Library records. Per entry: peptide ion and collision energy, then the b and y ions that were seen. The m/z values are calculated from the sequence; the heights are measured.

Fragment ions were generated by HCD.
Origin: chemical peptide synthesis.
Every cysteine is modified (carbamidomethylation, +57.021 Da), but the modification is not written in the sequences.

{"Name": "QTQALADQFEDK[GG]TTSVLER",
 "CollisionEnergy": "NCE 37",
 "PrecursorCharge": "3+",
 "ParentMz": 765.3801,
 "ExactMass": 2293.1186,
 "ms2": [
  {"mz": 175.119, "intensity": 42, "ann": "y1"},
  {"mz": 230.114, "intensity": 19, "ann": "b2"},
  {"mz": 304.162, "intensity": 16, "ann": "y2"},
  {"mz": 358.172, "intensity": 12, "ann": "b3"},
  {"mz": 417.246, "intensity": 37, "ann": "y3"},
  {"mz": 429.209, "intensity": 7, "ann": "b4"},
  {"mz": 516.314, "intensity": 16, "ann": "y4"},
  {"mz": 524.293, "intensity": 20, "ann": "y8++"},
  {"mz": 542.293, "intensity": 3, "ann": "b5"},
  {"mz": 581.807, "intensity": 2, "ann": "y9++"},
  {"mz": 603.346, "intensity": 46, "ann": "y5"},
  {"mz": 613.330, "intensity": 3, "ann": "b6"},
  {"mz": 646.328, "intensity": 1, "ann": "y10++"},
  {"mz": 704.394, "intensity": 72, "ann": "y6"},
  {"mz": 719.862, "intensity": 3, "ann": "y11++"},
  {"mz": 728.357, "intensity": 3, "ann": "b7"},
  {"mz": 805.441, "intensity": 100, "ann": "y7"},
  {"mz": 841.405, "intensity": 2, "ann": "y13++"},
  {"mz": 876.924, "intensity": 2, "ann": "y14++"},
  {"mz": 1047.579, "intensity": 39, "ann": "y8"},
  {"mz": 1162.606, "intensity": 39, "ann": "y9"},
  {"mz": 1291.649, "intensity": 37, "ann": "y10"},
  {"mz": 1438.717, "intensity": 24, "ann": "y11"},
  {"mz": 1566.776, "intensity": 3, "ann": "y12"},
  {"mz": 1681.803, "intensity": 3, "ann": "y13"},
  {"mz": 1752.840, "intensity": 3, "ann": "y14"}
]}

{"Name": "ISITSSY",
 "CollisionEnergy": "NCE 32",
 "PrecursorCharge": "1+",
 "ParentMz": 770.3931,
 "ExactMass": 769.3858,
 "ms2": [
  {"mz": 182.081, "intensity": 35, "ann": "y1"},
  {"mz": 201.123, "intensity": 86, "ann": "b2"},
  {"mz": 269.113, "intensity": 100, "ann": "y2"},
  {"mz": 314.207, "intensity": 13, "ann": "b3"},
  {"mz": 356.145, "intensity": 22, "ann": "y3"},
  {"mz": 415.255, "intensity": 50, "ann": "b4"},
  {"mz": 457.193, "intensity": 24, "ann": "y4"},
  {"mz": 502.287, "intensity": 6, "ann": "b5"},
  {"mz": 570.277, "intensity": 6, "ann": "y5"},
  {"mz": 657.309, "intensity": 2, "ann": "y6"}
]}

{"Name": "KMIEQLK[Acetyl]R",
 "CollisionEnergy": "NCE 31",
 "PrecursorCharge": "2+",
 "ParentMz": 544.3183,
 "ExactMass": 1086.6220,
 "ms2": [
  {"mz": 175.119, "intensity": 10, "ann": "y1"},
  {"mz": 260.143, "intensity": 9, "ann": "b2"},
  {"mz": 345.224, "intensity": 7, "ann": "y2"},
  {"mz": 373.227, "intensity": 8, "ann": "b3"},
  {"mz": 414.751, "intensity": 1, "ann": "y6++"},
  {"mz": 458.309, "intensity": 9, "ann": "y3"},
  {"mz": 502.269, "intensity": 3, "ann": "b4"},
  {"mz": 586.367, "intensity": 24, "ann": "y4"},
  {"mz": 630.328, "intensity": 2, "ann": "b5"},
  {"mz": 715.410, "intensity": 54, "ann": "y5"},
  {"mz": 743.412, "intensity": 2, "ann": "b6"},
  {"mz": 828.494, "intensity": 100, "ann": "y6"},
  {"mz": 913.518, "intensity": 3, "ann": "b7"},
  {"mz": 959.534, "intensity": 82, "ann": "y7"}
]}

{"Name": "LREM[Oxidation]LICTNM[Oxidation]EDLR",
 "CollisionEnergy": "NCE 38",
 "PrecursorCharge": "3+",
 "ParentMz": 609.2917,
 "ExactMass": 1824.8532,
 "ms2": [
  {"mz": 175.119, "intensity": 23, "ann": "y1"},
  {"mz": 270.192, "intensity": 6, "ann": "b2"},
  {"mz": 273.639, "intensity": 20, "ann": "b4++"},
  {"mz": 288.203, "intensity": 100, "ann": "y2"},
  {"mz": 330.181, "intensity": 5, "ann": "b5++"},
  {"mz": 397.179, "intensity": 1, "ann": "y6++"},
  {"mz": 399.235, "intensity": 12, "ann": "b3"},
  {"mz": 403.230, "intensity": 16, "ann": "y3"},
  {"mz": 532.273, "intensity": 15, "ann": "y4"},
  {"mz": 546.270, "intensity": 59, "ann": "b4"},
  {"mz": 659.354, "intensity": 79, "ann": "b5"},
  {"mz": 679.308, "intensity": 10, "ann": "y5"},
  {"mz": 712.323, "intensity": 10, "ann": "b11++"},
  {"mz": 772.439, "intensity": 27, "ann": "b6"},
  {"mz": 793.351, "intensity": 11, "ann": "y6"},
  {"mz": 894.399, "intensity": 11, "ann": "y7"},
  {"mz": 932.469, "intensity": 5, "ann": "b7"},
  {"mz": 1033.517, "intensity": 2, "ann": "b8"},
  {"mz": 1054.429, "intensity": 9, "ann": "y8"}
]}

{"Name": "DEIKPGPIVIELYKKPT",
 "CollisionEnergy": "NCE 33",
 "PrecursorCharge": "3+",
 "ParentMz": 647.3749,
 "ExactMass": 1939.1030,
 "ms2": [
  {"mz": 120.066, "intensity": 15, "ann": "y1"},
  {"mz": 217.118, "intensity": 100, "ann": "y2"},
  {"mz": 245.077, "intensity": 86, "ann": "b2"},
  {"mz": 345.213, "intensity": 38, "ann": "y3"},
  {"mz": 358.161, "intensity": 23, "ann": "b3"},
  {"mz": 369.195, "intensity": 40, "ann": "b7++"},
  {"mz": 375.231, "intensity": 13, "ann": "y6++"},
  {"mz": 425.737, "intensity": 19, "ann": "b8++"},
  {"mz": 439.753, "intensity": 14, "ann": "y7++"},
  {"mz": 473.308, "intensity": 20, "ann": "y4"},
  {"mz": 475.271, "intensity": 17, "ann": "b9++"},
  {"mz": 486.256, "intensity": 10, "ann": "b4"},
  {"mz": 496.295, "intensity": 28, "ann": "y8++"},
  {"mz": 531.813, "intensity": 6, "ann": "b10++"},
  {"mz": 545.829, "intensity": 8, "ann": "y9++"},
  {"mz": 583.309, "intensity": 4, "ann": "b5"},
  {"mz": 596.335, "intensity": 4, "ann": "b11++"},
  {"mz": 636.372, "intensity": 32, "ann": "y5"},
  {"mz": 640.330, "intensity": 15, "ann": "b6"},
  {"mz": 650.897, "intensity": 5, "ann": "y11++"},
  {"mz": 679.408, "intensity": 7, "ann": "y12++"},
  {"mz": 727.935, "intensity": 64, "ann": "y13++"},
  {"mz": 737.383, "intensity": 4, "ann": "b7"},
  {"mz": 749.456, "intensity": 25, "ann": "y6"},
  {"mz": 791.982, "intensity": 8, "ann": "y14++"},
  {"mz": 850.467, "intensity": 62, "ann": "b8"},
  {"mz": 862.503, "intensity": 8, "ann": "b15++"},
  {"mz": 878.498, "intensity": 30, "ann": "y7"},
  {"mz": 949.535, "intensity": 60, "ann": "b9"},
  {"mz": 991.582, "intensity": 19, "ann": "y8"},
  {"mz": 1062.619, "intensity": 7, "ann": "b10"},
  {"mz": 1090.651, "intensity": 7, "ann": "y9"},
  {"mz": 1191.662, "intensity": 5, "ann": "b11"},
  {"mz": 1304.746, "intensity": 3, "ann": "b12"}
]}

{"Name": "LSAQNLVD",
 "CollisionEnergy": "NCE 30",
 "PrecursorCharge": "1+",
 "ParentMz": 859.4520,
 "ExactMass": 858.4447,
 "ms2": [
  {"mz": 201.123, "intensity": 26, "ann": "b2"},
  {"mz": 272.160, "intensity": 18, "ann": "b3"},
  {"mz": 400.219, "intensity": 26, "ann": "b4"},
  {"mz": 514.262, "intensity": 100, "ann": "b5"},
  {"mz": 627.346, "intensity": 87, "ann": "b6"},
  {"mz": 726.414, "intensity": 37, "ann": "b7"}
]}

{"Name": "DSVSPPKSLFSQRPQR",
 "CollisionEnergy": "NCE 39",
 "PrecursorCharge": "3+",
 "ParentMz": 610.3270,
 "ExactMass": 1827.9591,
 "ms2": [
  {"mz": 175.119, "intensity": 16, "ann": "y1"},
  {"mz": 203.066, "intensity": 22, "ann": "b2"},
  {"mz": 302.135, "intensity": 7, "ann": "b3"},
  {"mz": 389.167, "intensity": 5, "ann": "b4"},
  {"mz": 400.230, "intensity": 15, "ann": "y3"},
  {"mz": 459.749, "intensity": 2, "ann": "y7++"},
  {"mz": 516.291, "intensity": 4, "ann": "y8++"},
  {"mz": 556.331, "intensity": 1, "ann": "y4"},
  {"mz": 559.807, "intensity": 25, "ann": "y9++"},
  {"mz": 623.854, "intensity": 19, "ann": "y10++"},
  {"mz": 672.381, "intensity": 100, "ann": "y11++"},
  {"mz": 684.390, "intensity": 1, "ann": "y5"},
  {"mz": 720.907, "intensity": 68, "ann": "y12++"},
  {"mz": 764.423, "intensity": 41, "ann": "y13++"},
  {"mz": 771.422, "intensity": 3, "ann": "y6"},
  {"mz": 813.957, "intensity": 5, "ann": "y14++"},
  {"mz": 918.490, "intensity": 2, "ann": "y7"},
  {"mz": 1031.574, "intensity": 2, "ann": "y8"},
  {"mz": 1058.552, "intensity": 2, "ann": "b10"},
  {"mz": 1118.607, "intensity": 3, "ann": "y9"},
  {"mz": 1246.702, "intensity": 1, "ann": "y10"},
  {"mz": 1343.754, "intensity": 3, "ann": "y11"}
]}

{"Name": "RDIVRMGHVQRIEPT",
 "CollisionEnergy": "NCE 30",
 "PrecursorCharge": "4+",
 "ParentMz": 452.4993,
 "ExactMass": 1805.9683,
 "ms2": [
  {"mz": 120.066, "intensity": 22, "ann": "y1"},
  {"mz": 217.118, "intensity": 22, "ann": "y2"},
  {"mz": 272.135, "intensity": 5, "ann": "b2"},
  {"mz": 322.508, "intensity": 4, "ann": "b8+++"},
  {"mz": 385.219, "intensity": 3, "ann": "b3"},
  {"mz": 398.217, "intensity": 1, "ann": "b10+++"},
  {"mz": 414.729, "intensity": 5, "ann": "b7++"},
  {"mz": 450.251, "intensity": 15, "ann": "b11+++"},
  {"mz": 483.259, "intensity": 36, "ann": "b8++"},
  {"mz": 487.945, "intensity": 8, "ann": "b12+++"},
  {"mz": 512.621, "intensity": 2, "ann": "y13+++"},
  {"mz": 530.960, "intensity": 100, "ann": "b13+++"},
  {"mz": 532.793, "intensity": 2, "ann": "b9++"},
  {"mz": 563.311, "intensity": 8, "ann": "b14+++"},
  {"mz": 615.346, "intensity": 4, "ann": "y5"},
  {"mz": 743.405, "intensity": 8, "ann": "y6"},
  {"mz": 842.473, "intensity": 2, "ann": "y7"}
]}